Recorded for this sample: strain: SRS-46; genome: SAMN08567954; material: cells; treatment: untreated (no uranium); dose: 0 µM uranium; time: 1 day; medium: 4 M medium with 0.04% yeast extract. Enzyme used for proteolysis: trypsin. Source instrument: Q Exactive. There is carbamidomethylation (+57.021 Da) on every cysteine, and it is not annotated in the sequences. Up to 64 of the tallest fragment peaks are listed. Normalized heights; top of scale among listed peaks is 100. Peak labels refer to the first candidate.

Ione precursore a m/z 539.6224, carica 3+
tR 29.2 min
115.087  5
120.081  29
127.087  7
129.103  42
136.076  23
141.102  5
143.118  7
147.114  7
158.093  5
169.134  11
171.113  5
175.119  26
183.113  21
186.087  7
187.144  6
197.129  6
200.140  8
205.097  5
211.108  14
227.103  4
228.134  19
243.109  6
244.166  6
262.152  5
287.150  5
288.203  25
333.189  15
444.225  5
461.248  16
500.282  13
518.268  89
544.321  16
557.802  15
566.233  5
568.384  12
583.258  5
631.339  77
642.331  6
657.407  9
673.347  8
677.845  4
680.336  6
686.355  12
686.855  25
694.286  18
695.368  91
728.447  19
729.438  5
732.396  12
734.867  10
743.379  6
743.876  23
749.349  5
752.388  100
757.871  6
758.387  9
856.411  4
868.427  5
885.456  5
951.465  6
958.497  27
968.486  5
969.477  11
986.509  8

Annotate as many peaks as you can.
y13++ 752.39, y12++ 695.37, y5 518.27, y11++ 631.34, F immonium 120.08, y9 958.50, y1 175.12, y12-NH3++ 686.86, y13-NH3++ 743.88, b2 228.13, y4 461.25, y3 333.19, y10++ 557.80, b2-NH3 211.11, y7 732.40, y12-H2O++ 686.36, b8-NH3 969.48, b8 986.51, a2 200.14, int. GQ 186.09, int. IG-CO 143.12, y13-H2O++ 743.38, int. NQ 243.11, b5-NH3 642.33, y1-NH3 158.09, b8-H2O 968.49, y2 262.15, b7 885.46, b7-NH3 868.43, int. IG 171.11, y4-NH3 444.23, int. PE 227.10

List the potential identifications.
1) LNQFRPETIGQASR | 0.99